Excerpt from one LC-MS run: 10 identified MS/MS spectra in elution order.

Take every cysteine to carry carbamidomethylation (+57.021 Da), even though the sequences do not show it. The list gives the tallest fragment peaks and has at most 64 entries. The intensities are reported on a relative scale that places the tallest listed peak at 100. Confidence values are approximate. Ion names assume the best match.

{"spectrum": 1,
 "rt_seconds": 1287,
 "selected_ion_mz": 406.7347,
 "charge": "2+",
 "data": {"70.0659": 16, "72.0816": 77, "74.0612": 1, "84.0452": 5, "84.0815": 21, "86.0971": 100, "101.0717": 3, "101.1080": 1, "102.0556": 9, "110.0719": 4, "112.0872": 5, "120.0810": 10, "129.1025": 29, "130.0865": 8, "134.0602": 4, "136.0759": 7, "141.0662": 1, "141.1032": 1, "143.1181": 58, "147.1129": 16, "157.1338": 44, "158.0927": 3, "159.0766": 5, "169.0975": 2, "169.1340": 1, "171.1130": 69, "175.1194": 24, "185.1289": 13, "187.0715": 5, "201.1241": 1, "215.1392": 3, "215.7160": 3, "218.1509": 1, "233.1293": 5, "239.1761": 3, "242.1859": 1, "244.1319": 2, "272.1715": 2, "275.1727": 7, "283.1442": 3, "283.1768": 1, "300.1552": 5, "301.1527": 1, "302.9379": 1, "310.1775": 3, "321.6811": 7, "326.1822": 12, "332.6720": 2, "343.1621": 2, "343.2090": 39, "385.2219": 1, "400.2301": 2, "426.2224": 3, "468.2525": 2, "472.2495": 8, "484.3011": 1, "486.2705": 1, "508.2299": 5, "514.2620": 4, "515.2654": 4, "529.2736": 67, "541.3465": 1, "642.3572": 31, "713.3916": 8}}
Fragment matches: 175.1194 is y1 +R | 343.2090 is y3 +PA | 472.2495 is y4 +E | 529.2736 is y5 +G | 642.3572 is y6 +L | 321.6811 is y6(2+) | 713.3916 is y7 +A | 171.1130 is b2 +VA | 158.0927 is y1-17 | 326.1822 is y3-17 | 143.1181 is a2 | 141.1032 is internal-PA-28 | 157.1338 is internal-AL-28 | 159.0766 is internal-GE-28 | 169.0975 is internal-PA | 185.1289 is internal-AL | 187.0715 is internal-GE | 300.1552 is internal-LGE | 70.0659 is Imm-P | 72.0816 is Imm-V | 84.0452 is Imm-E-18 | 86.0971 is Imm-L/I | 102.0556 is Imm-E | 112.0872 is Imm-R-17
Match: VALGEPAR
Certainty: secure, 99%
Molecular formula: C35H61N11O11
Mass error: -0.4 ppm
Intensity explained: 78%
Protein match: Sugar ABC transporter (Sugar-binding lipoprotein) (Maltodextrin-binding protein) (FRAAL3765, Q0RJA4)

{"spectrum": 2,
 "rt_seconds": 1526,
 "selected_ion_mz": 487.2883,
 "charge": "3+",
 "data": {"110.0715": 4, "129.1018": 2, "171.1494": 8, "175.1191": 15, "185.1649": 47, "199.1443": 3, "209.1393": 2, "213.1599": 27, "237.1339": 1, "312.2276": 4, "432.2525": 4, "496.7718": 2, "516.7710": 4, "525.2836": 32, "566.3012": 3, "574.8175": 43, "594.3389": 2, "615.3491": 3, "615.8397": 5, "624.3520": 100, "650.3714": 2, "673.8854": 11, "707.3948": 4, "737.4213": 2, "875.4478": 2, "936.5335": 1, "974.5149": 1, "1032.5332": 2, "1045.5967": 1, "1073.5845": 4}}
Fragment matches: 175.1191 is y1 +R | 650.3714 is y6 | 707.3948 is y7 +G | 432.2525 is y8(2+) +R | 496.7718 is y9(2+) +E | 525.2836 is y10(2+) +G | 574.8175 is y11(2+) +V | 624.3520 is y12(2+) +V | 673.8854 is y13(2+) +V | 213.1599 is b2 +LV | 312.2276 is b3 +V | 1032.5332 is y10-17 | 516.7710 is y10-17(2+) | 566.3012 is y11-17(2+) | 615.3491 is y12-18(2+) | 615.8397 is y12-17(2+) | 185.1649 is a2 | 171.1494 is internal-VV-28 | 199.1443 is internal-VV | 110.0715 is Imm-H
Match: LVVVGERGPGALHR
Certainty: secure, 99%
Molecular formula: C64H110N22O17
Mass error: +0.8 ppm
Intensity explained: 94%
Protein match: Stress-inducible protein putative adenine nucleotide-binding domain (FRAAL4243, Q0RHY8)

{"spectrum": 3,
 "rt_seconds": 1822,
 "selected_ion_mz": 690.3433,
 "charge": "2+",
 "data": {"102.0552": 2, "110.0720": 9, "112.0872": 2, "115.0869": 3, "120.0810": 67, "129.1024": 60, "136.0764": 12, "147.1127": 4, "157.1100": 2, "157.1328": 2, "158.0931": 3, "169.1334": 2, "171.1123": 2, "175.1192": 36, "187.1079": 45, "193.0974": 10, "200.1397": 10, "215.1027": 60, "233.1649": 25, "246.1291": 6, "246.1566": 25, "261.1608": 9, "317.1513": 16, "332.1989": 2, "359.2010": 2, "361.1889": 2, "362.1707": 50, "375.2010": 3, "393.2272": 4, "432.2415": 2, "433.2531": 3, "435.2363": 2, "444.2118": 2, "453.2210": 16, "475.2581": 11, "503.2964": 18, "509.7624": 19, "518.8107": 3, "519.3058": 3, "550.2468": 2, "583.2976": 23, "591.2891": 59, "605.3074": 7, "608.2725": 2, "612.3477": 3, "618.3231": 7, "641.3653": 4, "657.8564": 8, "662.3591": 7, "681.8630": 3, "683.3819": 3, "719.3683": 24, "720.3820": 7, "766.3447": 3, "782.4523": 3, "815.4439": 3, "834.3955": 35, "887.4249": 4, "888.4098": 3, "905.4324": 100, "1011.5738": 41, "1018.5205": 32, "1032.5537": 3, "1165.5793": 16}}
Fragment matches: 175.1192 is y1 +R | 246.1566 is y2 +A | 375.2010 is y3 +E | 503.2964 is y4 +K | 618.3231 is y5 +D | 719.3683 is y6 +T | 834.3955 is y7 +D | 905.4324 is y8 +A | 453.2210 is y8(2+) | 1018.5205 is y9 +I | 509.7624 is y9(2+) | 1165.5793 is y10 +F | 583.2976 is y10(2+) | 215.1027 is b2 +DV | 362.1707 is b3 +F | 475.2581 is b4 +I | 157.1100 is y1-18 | 158.0931 is y1-17 | 887.4249 is y8-18 | 888.4098 is y8-17 | 444.2118 is y8-18(2+) | 187.1079 is a2 | 233.1649 is internal-FI-28 | 261.1608 is internal-FI | 332.1989 is internal-FIA | 102.0552 is Imm-E | 112.0872 is Imm-R-17 | 120.0810 is Imm-F
Match: DVFIADTDKEAR
Certainty: secure, 99%
Molecular formula: C59H94N16O22
Mass error: -0.6 ppm
Intensity explained: 67%
Protein match: Monooxygenase (FRAAL2518, Q0RMT2)

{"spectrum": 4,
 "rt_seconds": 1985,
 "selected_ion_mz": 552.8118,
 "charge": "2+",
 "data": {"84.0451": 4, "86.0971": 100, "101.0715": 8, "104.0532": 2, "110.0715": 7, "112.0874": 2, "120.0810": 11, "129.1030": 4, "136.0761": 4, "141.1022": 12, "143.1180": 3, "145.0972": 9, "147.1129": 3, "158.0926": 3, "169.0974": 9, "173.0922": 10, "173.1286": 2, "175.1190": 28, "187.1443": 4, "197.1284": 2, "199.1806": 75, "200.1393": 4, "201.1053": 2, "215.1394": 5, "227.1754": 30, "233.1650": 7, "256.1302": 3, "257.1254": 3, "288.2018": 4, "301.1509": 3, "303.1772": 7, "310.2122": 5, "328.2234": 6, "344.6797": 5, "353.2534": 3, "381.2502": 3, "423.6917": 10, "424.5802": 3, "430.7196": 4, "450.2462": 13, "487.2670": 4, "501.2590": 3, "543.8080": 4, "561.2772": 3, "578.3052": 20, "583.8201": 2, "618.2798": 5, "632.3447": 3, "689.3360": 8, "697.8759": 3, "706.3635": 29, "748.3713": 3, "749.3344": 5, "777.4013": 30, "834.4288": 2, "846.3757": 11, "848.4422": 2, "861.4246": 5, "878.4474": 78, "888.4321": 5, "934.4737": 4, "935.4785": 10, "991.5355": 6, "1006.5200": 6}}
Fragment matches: 175.1190 is y1 +R | 303.1772 is y2 +Q | 450.2462 is y3 +F | 578.3052 is y4 +Q | 706.3635 is y5 +Q | 777.4013 is y6 +A | 878.4474 is y7 +T | 991.5355 is y8 +L | 227.1754 is b2 +LL | 328.2234 is b3 +T | 158.0926 is y1-17 | 561.2772 is y4-17 | 689.3360 is y5-17 | 861.4246 is y7-17 | 430.7196 is y7-18(2+) | 487.2670 is y8-18(2+) | 310.2122 is b3-18 | 381.2502 is b4-18 | 199.1806 is a2 | 543.8080 is p-18(2+) | 145.0972 is internal-TA-28 | 173.0922 is internal-TA | 187.1443 is internal-LT-28 | 197.1284 is internal-LT-18 | 215.1394 is internal-LT | 257.1254 is internal-QQ | 301.1509 is internal-TAQ | 84.0451 is Imm-Q-17 | 86.0971 is Imm-L/I | 101.0715 is Imm-Q | 112.0874 is Imm-R-17 | 120.0810 is Imm-F
Match: LLTAQQFQR
Certainty: secure, 99%
Molecular formula: C49H81N15O14
Mass error: +0.3 ppm
Intensity explained: 77%
Protein match: Helicase C-terminal domain-containing protein (FRAAL0262, Q0RU06)

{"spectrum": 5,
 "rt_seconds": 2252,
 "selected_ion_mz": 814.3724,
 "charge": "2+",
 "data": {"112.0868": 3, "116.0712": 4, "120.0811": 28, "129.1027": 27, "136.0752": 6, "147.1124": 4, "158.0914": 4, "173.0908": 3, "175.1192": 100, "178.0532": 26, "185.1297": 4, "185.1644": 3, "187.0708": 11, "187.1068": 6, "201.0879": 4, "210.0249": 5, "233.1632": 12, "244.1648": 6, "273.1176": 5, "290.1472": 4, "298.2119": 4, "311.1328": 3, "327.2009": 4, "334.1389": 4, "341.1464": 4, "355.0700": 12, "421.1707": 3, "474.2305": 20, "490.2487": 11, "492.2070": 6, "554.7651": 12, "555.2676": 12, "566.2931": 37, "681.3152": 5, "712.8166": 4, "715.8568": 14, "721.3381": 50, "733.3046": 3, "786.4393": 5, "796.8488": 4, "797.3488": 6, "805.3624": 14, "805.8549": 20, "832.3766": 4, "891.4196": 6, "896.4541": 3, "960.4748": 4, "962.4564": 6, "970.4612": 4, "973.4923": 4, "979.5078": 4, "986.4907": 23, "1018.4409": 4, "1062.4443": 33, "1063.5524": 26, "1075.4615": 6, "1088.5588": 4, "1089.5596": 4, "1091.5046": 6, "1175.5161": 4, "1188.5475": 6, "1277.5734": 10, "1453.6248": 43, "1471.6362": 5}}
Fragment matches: 175.1192 is y1 +R | 290.1472 is y2 +D | 566.2931 is y4 +LY | 681.3152 is y5 +D | 979.5078 is y8 +AAR | 490.2487 is y8(2+) | 554.7651 is y9(2+) +E | 721.3381 is y12(2+) +FGE | 187.0708 is b2 +GE | 334.1389 is b3 +F | 1062.4443 is b10 | 1175.5161 is b11 +L | 1453.6248 is b13 +YD | 158.0914 is y1-17 | 273.1176 is y2-17 | 891.4196 is y7-17 | 962.4564 is y8-17 | 1091.5046 is y9-17 | 1277.5734 is y11-17 | 712.8166 is y12-17(2+) | 805.3624 is p-18(2+) | 805.8549 is p-17(2+) | 173.0908 is internal-EA-28 | 201.0879 is internal-EA | 112.0868 is Imm-R-17 | 120.0811 is Imm-F | 136.0752 is Imm-Y | 555.2676 is y9(2+) isotope
Match: GEFGEEAARDLYDR
Certainty: secure, 99%
Molecular formula: C69H102N20O26
Mass error: +1.7 ppm
Intensity explained: 61%
Protein match: Halogenase (FRAAL4634, Q0RGW0)

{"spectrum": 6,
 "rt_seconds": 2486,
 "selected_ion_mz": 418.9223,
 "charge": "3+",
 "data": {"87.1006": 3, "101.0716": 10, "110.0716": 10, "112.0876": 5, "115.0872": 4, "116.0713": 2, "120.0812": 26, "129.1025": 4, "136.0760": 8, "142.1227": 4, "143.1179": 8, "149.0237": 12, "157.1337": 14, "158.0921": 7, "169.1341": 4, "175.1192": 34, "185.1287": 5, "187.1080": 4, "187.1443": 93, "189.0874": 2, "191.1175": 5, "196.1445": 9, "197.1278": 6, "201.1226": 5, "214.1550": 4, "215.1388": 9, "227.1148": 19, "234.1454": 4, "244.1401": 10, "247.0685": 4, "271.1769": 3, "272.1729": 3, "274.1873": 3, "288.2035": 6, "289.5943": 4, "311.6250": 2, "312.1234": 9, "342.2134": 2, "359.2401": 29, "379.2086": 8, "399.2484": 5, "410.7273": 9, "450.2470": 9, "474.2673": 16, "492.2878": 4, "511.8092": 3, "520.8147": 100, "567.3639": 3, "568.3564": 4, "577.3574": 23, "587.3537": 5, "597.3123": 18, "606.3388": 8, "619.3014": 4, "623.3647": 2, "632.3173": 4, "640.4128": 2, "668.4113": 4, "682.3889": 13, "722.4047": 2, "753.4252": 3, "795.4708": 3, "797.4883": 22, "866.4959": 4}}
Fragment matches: 175.1192 is y1 +R | 288.2035 is y2 +L | 359.2401 is y3 +A | 474.2673 is y4 +D | 587.3537 is y5 +L | 797.4883 is y7 +PL | 399.2484 is y7(2+) | 520.8147 is y9(2+) +SR | 577.3574 is y10(2+) +L | 215.1388 is b2 +TL | 668.4113 is b6 | 158.0921 is y1-17 | 271.1769 is y2-17 | 342.2134 is y3-17 | 511.8092 is y9-18(2+) | 568.3564 is y10-18(2+) | 197.1278 is b2-18 | 187.1443 is a2 | 640.4128 is a6 | 157.1337 is internal-AL-28 | 185.1287 is internal-AL | 201.1226 is internal-LS | 244.1401 is internal-SR | 112.0876 is Imm-R-17
Match: TLSRPLLDALR
Certainty: secure, 99%
Molecular formula: C55H99N17O16
Mass error: -0.4 ppm
Intensity explained: 61%
Protein match: Uncharacterized protein (FRAAL5636, Q0RE43)

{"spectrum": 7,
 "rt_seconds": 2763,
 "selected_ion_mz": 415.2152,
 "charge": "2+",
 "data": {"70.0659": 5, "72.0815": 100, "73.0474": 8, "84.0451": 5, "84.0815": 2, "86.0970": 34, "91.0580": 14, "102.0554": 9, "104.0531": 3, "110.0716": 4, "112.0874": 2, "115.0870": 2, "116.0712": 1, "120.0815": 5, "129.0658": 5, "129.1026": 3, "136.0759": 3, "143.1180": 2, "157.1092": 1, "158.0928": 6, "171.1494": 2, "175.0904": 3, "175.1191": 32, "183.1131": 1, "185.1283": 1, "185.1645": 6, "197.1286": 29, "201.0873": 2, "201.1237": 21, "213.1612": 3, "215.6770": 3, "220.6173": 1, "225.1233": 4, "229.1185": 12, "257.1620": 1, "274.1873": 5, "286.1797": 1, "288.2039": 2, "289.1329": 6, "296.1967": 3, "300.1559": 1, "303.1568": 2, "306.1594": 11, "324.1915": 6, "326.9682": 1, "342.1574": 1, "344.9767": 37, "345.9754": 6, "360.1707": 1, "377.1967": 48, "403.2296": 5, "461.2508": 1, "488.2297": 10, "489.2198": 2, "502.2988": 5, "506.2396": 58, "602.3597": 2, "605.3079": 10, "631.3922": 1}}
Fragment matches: 175.1191 is y1 +R | 306.1594 is y2 +M | 377.1967 is y3 +A | 506.2396 is y4 +E | 605.3079 is y5 +V | 303.1568 is y5(2+) | 225.1233 is b2 +(-17.03)-QI | 324.1915 is b3 +V | 157.1092 is y1-18 | 158.0928 is y1-17 | 289.1329 is y2-17 | 360.1707 is y3-17 | 488.2297 is y4-18 | 84.0451 is a1 | 197.1286 is a2 | 296.1967 is a3 | 185.1645 is internal-IV-28 | 201.0873 is internal-EA | 201.1237 is internal-VE-28 | 213.1612 is internal-IV | 229.1185 is internal-VE | 300.1559 is internal-VEA | 72.0815 is Imm-V | 86.0970 is Imm-L/I | 102.0554 is Imm-E | 104.0531 is Imm-M | 112.0874 is Imm-R-17
Match: (-17.03)-QIVEAMR
Certainty: secure, 99%
Molecular formula: C35H60N10O11S
Mass error: -0.6 ppm
Intensity explained: 76%
Protein match: Cytochrome bc1 complex cytochrome c subunit (qcrC, Q0RFJ2)

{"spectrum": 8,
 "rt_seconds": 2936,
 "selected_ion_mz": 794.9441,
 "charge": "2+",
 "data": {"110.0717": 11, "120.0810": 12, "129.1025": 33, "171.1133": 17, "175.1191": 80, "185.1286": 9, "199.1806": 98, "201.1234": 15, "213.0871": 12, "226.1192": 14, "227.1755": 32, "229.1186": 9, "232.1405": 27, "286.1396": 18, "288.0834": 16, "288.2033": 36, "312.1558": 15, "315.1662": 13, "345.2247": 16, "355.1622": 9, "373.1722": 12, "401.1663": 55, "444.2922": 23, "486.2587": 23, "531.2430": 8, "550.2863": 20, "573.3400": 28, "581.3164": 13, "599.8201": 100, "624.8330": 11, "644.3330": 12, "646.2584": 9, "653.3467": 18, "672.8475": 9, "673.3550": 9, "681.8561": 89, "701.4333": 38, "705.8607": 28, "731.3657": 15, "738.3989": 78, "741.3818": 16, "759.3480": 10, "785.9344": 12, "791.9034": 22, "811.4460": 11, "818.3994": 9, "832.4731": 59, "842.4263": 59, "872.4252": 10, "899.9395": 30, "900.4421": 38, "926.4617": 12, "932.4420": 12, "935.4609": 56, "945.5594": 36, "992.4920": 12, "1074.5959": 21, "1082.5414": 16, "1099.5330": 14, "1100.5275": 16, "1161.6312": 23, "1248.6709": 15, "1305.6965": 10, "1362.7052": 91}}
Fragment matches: 175.1191 is y1 +R | 232.1405 is y2 +G | 345.2247 is y3 +I | 444.2922 is y4 +V | 573.3400 is y5 +E | 701.4333 is y6 +K | 832.4731 is y7 +M | 945.5594 is y8 +I | 1074.5959 is y9 +E | 1161.6312 is y10 +S | 581.3164 is y10(2+) | 1248.6709 is y11 +S | 624.8330 is y11(2+) | 1305.6965 is y12 +G | 653.3467 is y12(2+) | 1362.7052 is y13 +G | 681.8561 is y13(2+) | 738.3989 is y14(2+) +L | 227.1755 is b2 +IL | 644.3330 is b7 | 672.8475 is y13-18(2+) | 199.1806 is a2 | 785.9344 is p-18(2+) | 171.1133 is internal-LG | 201.1234 is internal-EV-28 | 229.1186 is internal-EV | 315.1662 is internal-LGGS | 673.3550 is y13-18(2+) isotope
Match: ILGGSSEIMKEVIGR
Certainty: secure, 99%
Molecular formula: C68H121N19O22S
Mass error: +5.2 ppm
Intensity explained: 53%
Protein match: Acyl-CoA dehydrogenase, long-chain specific (LCAD) (FRAAL2362, Q0RN78)

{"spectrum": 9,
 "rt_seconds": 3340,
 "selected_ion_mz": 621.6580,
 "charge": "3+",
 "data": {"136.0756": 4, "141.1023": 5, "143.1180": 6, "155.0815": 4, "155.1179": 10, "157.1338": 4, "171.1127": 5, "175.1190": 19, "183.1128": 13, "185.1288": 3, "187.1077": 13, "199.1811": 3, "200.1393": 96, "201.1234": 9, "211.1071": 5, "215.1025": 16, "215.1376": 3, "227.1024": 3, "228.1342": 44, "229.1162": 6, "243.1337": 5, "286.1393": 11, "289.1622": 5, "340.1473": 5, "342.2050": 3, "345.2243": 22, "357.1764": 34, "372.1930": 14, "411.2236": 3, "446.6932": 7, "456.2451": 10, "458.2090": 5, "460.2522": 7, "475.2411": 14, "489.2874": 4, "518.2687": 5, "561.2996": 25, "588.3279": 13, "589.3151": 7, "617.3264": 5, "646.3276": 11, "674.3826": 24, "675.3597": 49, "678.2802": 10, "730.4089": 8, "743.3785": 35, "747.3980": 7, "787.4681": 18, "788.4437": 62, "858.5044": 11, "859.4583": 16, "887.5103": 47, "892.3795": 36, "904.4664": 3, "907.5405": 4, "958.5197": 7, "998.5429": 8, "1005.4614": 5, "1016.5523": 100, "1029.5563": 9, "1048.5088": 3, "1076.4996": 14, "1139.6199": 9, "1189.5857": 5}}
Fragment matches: 175.1190 is y1 +R | 345.2243 is y3 +GL | 460.2522 is y4 +D | 561.2996 is y5 +T | 674.3826 is y6 +L | 787.4681 is y7 +L | 858.5044 is y8 +A | 678.2802 is b6 | 892.3795 is b8 +VD | 446.6932 is b8(2+) | 1005.4614 is b9 +L | 1076.4996 is b10 +A | 1189.5857 is b11 +L | 1048.5088 is a10 | 286.1393 is internal-DGL | 136.0756 is Imm-Y
Match: ERGDGYVDLALLTDGLR
Certainty: secure, 99%
Molecular formula: C80H131N23O28
Mass error: -0.7 ppm
Intensity explained: 23%
Protein match: sulfate adenylyltransferase (cysN, Q0RNX8)

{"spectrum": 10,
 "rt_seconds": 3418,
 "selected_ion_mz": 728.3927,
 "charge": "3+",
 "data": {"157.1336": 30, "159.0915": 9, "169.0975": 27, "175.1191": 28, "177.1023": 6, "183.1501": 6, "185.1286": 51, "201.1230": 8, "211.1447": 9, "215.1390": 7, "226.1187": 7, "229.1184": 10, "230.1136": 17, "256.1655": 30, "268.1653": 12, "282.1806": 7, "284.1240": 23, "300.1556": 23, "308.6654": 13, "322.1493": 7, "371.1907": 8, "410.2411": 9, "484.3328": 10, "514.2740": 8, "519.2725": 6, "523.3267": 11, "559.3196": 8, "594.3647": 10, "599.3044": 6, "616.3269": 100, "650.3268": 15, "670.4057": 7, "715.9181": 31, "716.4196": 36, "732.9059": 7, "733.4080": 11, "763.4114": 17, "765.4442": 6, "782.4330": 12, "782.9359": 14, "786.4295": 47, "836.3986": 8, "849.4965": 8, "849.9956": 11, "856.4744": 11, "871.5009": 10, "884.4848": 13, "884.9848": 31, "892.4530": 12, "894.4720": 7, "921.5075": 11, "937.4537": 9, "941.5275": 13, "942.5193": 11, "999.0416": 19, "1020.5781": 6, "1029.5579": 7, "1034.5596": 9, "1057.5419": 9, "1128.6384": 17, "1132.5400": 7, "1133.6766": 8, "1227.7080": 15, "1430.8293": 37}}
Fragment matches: 175.1191 is y1 +R | 519.2725 is y4 +ACI | 616.3269 is y5 +P | 308.6654 is y5(2+) | 786.4295 is y7 +GI | 942.5193 is y9 +GV | 1057.5419 is y10 +D | 185.1286 is b2 +AL | 282.1806 is b3 +P | 410.2411 is b5 +AG | 523.3267 is b6 +L | 594.3647 is b7 +A | 599.3044 is y5-17 | 300.1556 is y5-17(2+) | 157.1336 is a2 | 226.1187 is internal-PAG | 256.1655 is internal-ALA | 268.1653 is internal-GIP
Match: ALPAGLALAGAGYDGVGIPACIR
Certainty: secure, 99%
Molecular formula: C97H159N27O28S
Mass error: -0.3 ppm
Intensity explained: 41%
Protein match: Coproporphyrinogen III oxidase (hemG, Q0RNY4)

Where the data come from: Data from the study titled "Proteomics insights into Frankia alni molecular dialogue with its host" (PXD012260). Species of origin: Frankia alni ACN14a. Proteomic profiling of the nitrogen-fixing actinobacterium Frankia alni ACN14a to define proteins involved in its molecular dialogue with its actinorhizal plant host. The proteins were cleaved with trypsin. Mass spectrometer: Q Exactive.